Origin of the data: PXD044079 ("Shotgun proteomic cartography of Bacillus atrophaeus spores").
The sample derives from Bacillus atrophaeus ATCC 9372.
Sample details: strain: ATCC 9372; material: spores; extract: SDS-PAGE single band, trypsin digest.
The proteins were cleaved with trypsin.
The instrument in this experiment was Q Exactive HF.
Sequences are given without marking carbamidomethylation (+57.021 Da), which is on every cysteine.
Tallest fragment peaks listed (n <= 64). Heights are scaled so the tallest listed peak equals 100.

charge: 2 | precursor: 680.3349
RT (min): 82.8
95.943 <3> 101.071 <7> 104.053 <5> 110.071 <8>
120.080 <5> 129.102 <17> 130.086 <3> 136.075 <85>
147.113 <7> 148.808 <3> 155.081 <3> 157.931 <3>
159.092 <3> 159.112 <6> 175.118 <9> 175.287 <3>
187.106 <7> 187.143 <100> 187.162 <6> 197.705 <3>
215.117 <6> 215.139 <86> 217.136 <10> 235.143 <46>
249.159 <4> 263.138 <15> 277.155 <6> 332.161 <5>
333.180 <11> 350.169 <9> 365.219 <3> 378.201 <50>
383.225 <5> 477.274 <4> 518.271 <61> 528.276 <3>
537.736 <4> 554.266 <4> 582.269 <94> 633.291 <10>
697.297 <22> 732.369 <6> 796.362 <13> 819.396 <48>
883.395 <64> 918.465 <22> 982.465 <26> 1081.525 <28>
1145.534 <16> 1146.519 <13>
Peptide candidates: {"TLYVSVDPYM(ox)R": "confident, 99%"}
PTMs: oxidation on M10; Calculated mass: 1358.6540 Da; Bonds covered: 7 of 10; Protein match: Oxidoreductase (BATR1942_01325, A0ABM5LU34); Location: 42-52; Precursor neutral mass: 1358.655 Da; Order not fixed by the main ion series: T1-L2, P8-M10
Peak labels: imm M = 104.053; imm Y = 136.075; int(VS-CO) = 159.112; y1 = 175.118; int(VS) = 187.106; a2 = 187.143; b2 = 215.139; int(YV-CO) = 235.143; int(LY-CO) = 249.159; int(YV) = 263.138; int(LY) = 277.155; int(YVS-H2O) = 332.161; int(YVS) = 350.169; b3 = 378.201; b4 = 477.274; y4-CH4SO = 518.271; y4 = 582.269; y5 = 697.297; y6-CH4SO = 732.369; y6 = 796.362; y7-CH4SO = 819.396; y7 = 883.395; y8-CH4SO = 918.465; y8 = 982.465; y9-CH4SO = 1081.525; y9 = 1145.534